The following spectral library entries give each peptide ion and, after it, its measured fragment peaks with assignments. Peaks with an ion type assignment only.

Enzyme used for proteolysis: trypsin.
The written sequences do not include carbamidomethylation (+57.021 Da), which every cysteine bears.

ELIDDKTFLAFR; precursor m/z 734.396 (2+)
120.081 17 Imm-F
175.119 23 y1
215.139 90 a2
225.123 14 b2-18
229.118 9 int(ID)
243.133 65 b2
244.127 8 int(DK)
322.186 11 y2
338.206 7 b3-18
344.144 7 int(IDD)
359.155 6 int(DDK)
393.224 24 y3
441.762 9 y7(2+)
499.275 19 y8(2+)
506.307 20 y4
556.789 25 y9(2+)
604.326 5 y10-18(2+)
613.331 38 y10(2+)
653.375 41 y5
669.874 13 y11(2+)
725.389 63 parent-18(2+)
754.422 81 y6
797.403 5 b7-18
882.518 42 y7
997.544 42 y8
1094.559 8 y9-18
1112.569 100 y9
1225.655 36 y10
Assignment confidence: firm, 99%

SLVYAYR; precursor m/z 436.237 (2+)
136.076 11 Imm-Y
158.092 3 y1-17
173.128 100 a2
175.119 19 y1
183.113 1 b2-18
201.123 40 b2
207.113 4 int(YA-28)
235.108 5 int(YA)
235.144 7 int(VY-28)
263.138 4 int(VY)
282.181 1 b3-18
300.191 3 b3
321.155 9 y2-17
334.176 4 int(VYA)
338.181 4 y2
392.192 6 y3-17
409.219 18 y3
555.257 4 y4-17
572.282 63 y4
654.324 2 y5-17
671.350 66 y5
Assignment confidence: good, 95%

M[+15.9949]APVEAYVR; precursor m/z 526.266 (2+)
136.076 1 Imm-Y
155.081 3 b2-64
169.133 28 int(PV-28)
175.119 14 y1
191.085 76 a2
197.128 12 int(PV)
219.080 18 b2
252.134 1 b3-64
257.160 3 y2-17
274.187 1 y2
326.170 7 int(PVE)
397.208 7 int(APVE)
417.229 15 y7(2+)
437.249 4 y3
494.266 5 parent-64(2+)
508.287 21 y4
560.272 4 int(PVEAY)
619.318 3 y5-18
637.329 40 y5
736.397 23 y6
815.441 2 y7-18
816.427 4 y7-17
833.450 100 y7
904.483 5 y8
Assignment confidence: firm, 99%